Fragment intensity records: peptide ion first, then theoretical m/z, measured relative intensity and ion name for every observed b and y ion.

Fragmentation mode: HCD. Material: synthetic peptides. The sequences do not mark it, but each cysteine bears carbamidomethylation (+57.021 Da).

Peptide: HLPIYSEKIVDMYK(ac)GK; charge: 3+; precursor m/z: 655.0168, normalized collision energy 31
147.113  23 "y1"
204.134  17 "y2"
251.150  100 "b2"
374.240  14 "y3"
537.303  6 "y4"
541.306  6 "b9++"
562.313  5 "y9++"
668.344  20 "y5"
751.882  25 "y12++"
783.371  32 "y6"
808.424  5 "y13++"
840.425  14 "b7"
856.950  97 "y14++"
882.439  45 "y7"
913.492  5 "y15++"
968.520  8 "b8"
995.523  29 "y8"
1339.693  13 "y11"
1502.756  5 "y12"

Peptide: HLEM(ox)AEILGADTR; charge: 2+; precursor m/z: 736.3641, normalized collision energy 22
175.119  3 "y1"
251.150  83 "b2"
276.167  100 "y2"
380.193  12 "b3"
391.194  6 "y3"
462.231  3 "y4"
519.252  22 "y5"
527.228  8 "b4"
598.265  7 "b5"
632.336  15 "y6"
667.835  10 "y12++"
745.420  12 "y7"
840.392  13 "b7"
874.463  10 "y8"
945.500  9 "y9"
953.476  13 "b8"
1010.498  3 "b9"
1081.535  4 "b10"
1092.535  10 "y10"
1196.562  42 "b11"
1221.578  51 "y11"
1334.662  9 "y12"

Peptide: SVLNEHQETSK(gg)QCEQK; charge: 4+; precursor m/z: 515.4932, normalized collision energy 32
147.113  41 "y1"
187.108  100 "b2"
275.171  25 "y2"
404.214  15 "y3"
467.724  21 "y6++"
511.240  14 "y7++"
564.245  80 "y4"
587.260  45 "y13+++"
624.955  54 "y14+++"
680.336  51 "b6"
692.303  65 "y5"
758.844  45 "y11++"
823.365  24 "y12++"
880.387  62 "y13++"
934.441  19 "y6"
1021.473  17 "y7"

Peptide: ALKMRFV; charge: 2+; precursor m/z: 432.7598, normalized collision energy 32
118.086  2 "y1"
185.128  7 "b2"
265.155  3 "y2"
300.686  2 "b5++"
340.699  20 "y5++"
374.220  2 "b6++"
397.241  11 "y6++"
421.256  8 "y3"
552.296  74 "y4"
600.365  1 "b5"
680.391  100 "y5"
793.475  7 "y6"

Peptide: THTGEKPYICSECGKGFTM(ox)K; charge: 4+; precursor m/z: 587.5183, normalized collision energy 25
147.113  3 "y1"
239.114  53 "b2"
340.162  10 "b3"
472.720  3 "y8++"
514.264  3 "b9++"
526.226  3 "b5"
565.251  20 "y14+++"
599.286  7 "y5"
654.321  7 "b6"
660.773  10 "y11++"
669.971  17 "y17+++"
702.317  3 "b12++"
703.653  100 "y18+++"
717.315  7 "y12++"
847.373  10 "y14++"

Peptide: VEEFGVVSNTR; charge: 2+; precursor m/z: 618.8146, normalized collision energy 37
175.119  14 "y1"
229.118  94 "b2"
276.167  8 "y2"
358.161  22 "b3"
390.210  7 "y3"
477.242  48 "y4"
562.251  3 "b5"
576.310  83 "y5"
675.378  24 "y6"
732.400  100 "y7"
879.468  62 "y8"
1008.511  50 "y9"
1137.553  10 "y10"

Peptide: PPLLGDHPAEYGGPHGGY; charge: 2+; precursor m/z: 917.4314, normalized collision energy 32
195.113  10 "b2"
308.197  37 "b3"
421.281  31 "b4"
433.183  24 "y4"
478.302  6 "b5"
514.264  13 "b10++"
530.236  25 "y5"
587.257  26 "y6"
593.329  86 "b6"
595.796  5 "b11++"
624.306  7 "b12++"
644.279  35 "y7"
652.817  37 "b13++"
701.344  13 "b14++"
730.388  68 "b7"
763.837  16 "y15++"
769.873  65 "b15++"
798.384  41 "b16++"
807.342  33 "y8"
820.379  6 "y16++"
826.894  34 "b17++"
868.905  71 "y17++"
898.478  6 "b9"
936.385  12 "y9"
1007.422  14 "y10"
1027.521  23 "b10"
1104.474  100 "y11"
1190.584  19 "b11"
1241.533  44 "y12"
1247.605  19 "b12"
1304.627  48 "b13"
1356.560  6 "y13"
1401.680  6 "b14"
1413.582  26 "y14"
1526.666  14 "y15"
1639.750  12 "y16"

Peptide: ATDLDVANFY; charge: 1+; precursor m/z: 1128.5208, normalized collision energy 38
173.092  28 "b2"
182.081  6 "y1"
288.119  100 "b3"
329.150  16 "y2"
401.203  22 "b4"
516.230  56 "b5"
615.298  11 "b6"
686.336  5 "b7"

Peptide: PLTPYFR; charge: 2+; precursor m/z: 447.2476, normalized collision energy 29
175.119  8 "y1"
211.144  54 "b2"
291.655  11 "y4++"
312.192  20 "b3"
322.187  3 "y2"
342.179  4 "y5++"
485.251  7 "y3"
582.303  100 "y4"
683.351  99 "y5"
796.435  42 "y6"